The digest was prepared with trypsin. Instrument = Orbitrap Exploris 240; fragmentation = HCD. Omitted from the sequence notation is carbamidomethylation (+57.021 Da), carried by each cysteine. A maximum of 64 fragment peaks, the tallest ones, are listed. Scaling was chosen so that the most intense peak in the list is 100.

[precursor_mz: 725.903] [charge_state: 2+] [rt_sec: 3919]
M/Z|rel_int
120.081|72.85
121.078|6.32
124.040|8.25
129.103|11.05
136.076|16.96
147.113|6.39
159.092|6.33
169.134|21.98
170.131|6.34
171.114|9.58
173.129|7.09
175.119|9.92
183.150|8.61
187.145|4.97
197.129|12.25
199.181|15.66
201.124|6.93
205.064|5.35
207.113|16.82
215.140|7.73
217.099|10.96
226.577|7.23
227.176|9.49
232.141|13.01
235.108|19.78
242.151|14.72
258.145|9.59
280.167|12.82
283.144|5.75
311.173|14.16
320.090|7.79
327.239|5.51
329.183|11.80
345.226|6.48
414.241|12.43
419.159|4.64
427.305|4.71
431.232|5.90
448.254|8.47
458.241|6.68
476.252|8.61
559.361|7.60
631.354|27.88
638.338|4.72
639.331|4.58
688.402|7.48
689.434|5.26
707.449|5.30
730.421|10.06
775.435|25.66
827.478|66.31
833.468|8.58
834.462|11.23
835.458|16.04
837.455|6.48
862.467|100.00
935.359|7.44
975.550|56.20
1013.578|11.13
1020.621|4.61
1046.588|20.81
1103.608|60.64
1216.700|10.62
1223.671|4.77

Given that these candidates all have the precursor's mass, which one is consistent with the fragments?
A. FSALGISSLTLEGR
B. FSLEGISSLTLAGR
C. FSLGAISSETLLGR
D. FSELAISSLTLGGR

Best fit: C

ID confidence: 0.99
Peaks accounted for: imm(F) at 120.08, int(LG) at 171.11, int(SL-CO) at 173.13, y1 at 175.12, int(TL-CO) at 187.15, int(TL-H2O) at 197.13, int(LL-CO) at 199.18, int(SL) at 201.12, a2 at 207.11, int(TL) at 215.14, b2-H2O at 217.10, int(LL) at 227.18, y2 at 232.14, b2 at 235.11, int(LGA) at 242.15, int(SLG) at 258.15, int(SLGA) at 329.18, y3 at 345.23, a5 at 448.25, b5-H2O at 458.24, b5 at 476.25, y5 at 559.36, y6 at 688.40, y7 at 775.44, y8 at 862.47, y9 at 975.55, y10 at 1046.59, y11 at 1103.61, y12 at 1216.70